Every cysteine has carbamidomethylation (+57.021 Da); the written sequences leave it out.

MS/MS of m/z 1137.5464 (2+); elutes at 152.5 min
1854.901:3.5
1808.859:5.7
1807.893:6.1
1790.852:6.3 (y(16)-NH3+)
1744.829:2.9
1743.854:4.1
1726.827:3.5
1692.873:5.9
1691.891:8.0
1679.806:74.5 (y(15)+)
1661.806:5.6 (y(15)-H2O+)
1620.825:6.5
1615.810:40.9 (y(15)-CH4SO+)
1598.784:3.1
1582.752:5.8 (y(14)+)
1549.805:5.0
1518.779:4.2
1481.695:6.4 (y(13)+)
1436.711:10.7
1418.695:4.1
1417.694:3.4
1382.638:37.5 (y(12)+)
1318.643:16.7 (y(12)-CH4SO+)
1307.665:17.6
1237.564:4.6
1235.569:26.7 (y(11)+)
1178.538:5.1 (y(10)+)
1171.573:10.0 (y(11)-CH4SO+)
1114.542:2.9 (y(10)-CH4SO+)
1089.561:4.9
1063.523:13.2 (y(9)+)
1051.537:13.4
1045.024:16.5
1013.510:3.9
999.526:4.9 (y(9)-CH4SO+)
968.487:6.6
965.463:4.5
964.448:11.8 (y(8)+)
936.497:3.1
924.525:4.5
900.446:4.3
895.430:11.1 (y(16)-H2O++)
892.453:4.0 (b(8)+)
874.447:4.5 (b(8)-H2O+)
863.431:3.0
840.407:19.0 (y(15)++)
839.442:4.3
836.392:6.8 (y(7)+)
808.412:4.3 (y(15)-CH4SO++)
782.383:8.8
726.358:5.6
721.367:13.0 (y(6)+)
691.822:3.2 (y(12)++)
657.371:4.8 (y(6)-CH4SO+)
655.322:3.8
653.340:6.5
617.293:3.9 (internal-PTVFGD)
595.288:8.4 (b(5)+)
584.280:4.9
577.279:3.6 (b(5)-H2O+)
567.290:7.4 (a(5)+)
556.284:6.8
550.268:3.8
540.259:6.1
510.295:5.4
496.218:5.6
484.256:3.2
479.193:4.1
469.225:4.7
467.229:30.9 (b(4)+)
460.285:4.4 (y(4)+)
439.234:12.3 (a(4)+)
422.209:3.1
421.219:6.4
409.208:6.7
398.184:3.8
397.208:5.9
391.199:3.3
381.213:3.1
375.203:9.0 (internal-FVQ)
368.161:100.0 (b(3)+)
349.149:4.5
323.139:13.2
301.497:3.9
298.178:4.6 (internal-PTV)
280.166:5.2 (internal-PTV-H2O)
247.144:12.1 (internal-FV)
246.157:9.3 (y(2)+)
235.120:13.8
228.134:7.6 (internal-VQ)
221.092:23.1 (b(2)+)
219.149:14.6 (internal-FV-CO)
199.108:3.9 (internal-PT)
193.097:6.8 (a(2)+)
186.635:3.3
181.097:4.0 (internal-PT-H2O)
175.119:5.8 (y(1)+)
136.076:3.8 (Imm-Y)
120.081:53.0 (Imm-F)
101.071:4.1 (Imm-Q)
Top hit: GYFVQPTVFGDVQDNM[+15.9949]TIAR, probability 99%
Molecular formula: C101H152N26O32S; Calculated mass: 2273.0787 Da; Precursor error: -0.2 ppm; Matched intensity: 69%; Bond coverage: 16 of 19; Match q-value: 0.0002; Neutral mass: 2273.078 Da

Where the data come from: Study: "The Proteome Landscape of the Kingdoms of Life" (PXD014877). The sample: organism: Gallus gallus; fraction: high-pH fraction 7. Proteolysis: trypsin. Run on Q Exactive, fragmented with HCD.